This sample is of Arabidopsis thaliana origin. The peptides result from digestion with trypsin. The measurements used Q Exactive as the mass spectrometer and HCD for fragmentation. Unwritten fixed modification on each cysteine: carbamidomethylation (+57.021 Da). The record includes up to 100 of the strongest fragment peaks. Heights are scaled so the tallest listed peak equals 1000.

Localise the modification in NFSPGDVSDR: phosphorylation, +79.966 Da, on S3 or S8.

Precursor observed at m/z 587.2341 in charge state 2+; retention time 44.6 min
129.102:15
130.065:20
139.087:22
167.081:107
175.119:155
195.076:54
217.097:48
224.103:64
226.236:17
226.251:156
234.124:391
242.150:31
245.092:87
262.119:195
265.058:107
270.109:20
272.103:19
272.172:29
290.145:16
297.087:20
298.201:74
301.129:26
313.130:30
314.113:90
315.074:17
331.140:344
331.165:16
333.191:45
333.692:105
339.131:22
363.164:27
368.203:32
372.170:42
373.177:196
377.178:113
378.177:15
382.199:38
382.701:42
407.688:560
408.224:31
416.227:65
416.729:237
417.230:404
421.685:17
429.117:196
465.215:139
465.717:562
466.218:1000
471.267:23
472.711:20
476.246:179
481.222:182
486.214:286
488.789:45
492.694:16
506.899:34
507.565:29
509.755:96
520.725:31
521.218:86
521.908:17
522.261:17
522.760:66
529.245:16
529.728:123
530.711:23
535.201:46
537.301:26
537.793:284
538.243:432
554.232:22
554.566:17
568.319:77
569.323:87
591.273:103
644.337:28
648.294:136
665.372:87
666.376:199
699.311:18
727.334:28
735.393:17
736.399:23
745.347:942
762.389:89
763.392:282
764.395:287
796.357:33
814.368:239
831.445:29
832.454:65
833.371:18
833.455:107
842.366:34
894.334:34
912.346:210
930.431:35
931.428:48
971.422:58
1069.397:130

S3 is the modified position, so the peptide reads NFS(+79.97)PGDVSDR. y7++ at 373.177, b3 at 429.117 and y7 at 745.347 will fit S3 but will not fit S8.

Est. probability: 99%
Peak assignments: y1 (175.119); a2 (234.124); b2-NH3 (245.092); b2 (262.119); int S(+79.97)P (265.058); int PGD (270.109); y2 (290.145); int FS(+79.97) (315.074); b3-H3PO4 (331.140); y7++ (373.177); y3 (377.178); y8-H3PO4++ (407.688); b3 (429.117); y4 (476.246); y9-H3PO4++ (481.222); precursor-H3PO4++ (538.243); y5 (591.273); y6 (648.294); b7-H3PO4 (699.311); y7-H2O (727.334); y7 (745.347); y8-H3PO4 (814.368); y8-H2O (894.334); y8 (912.346)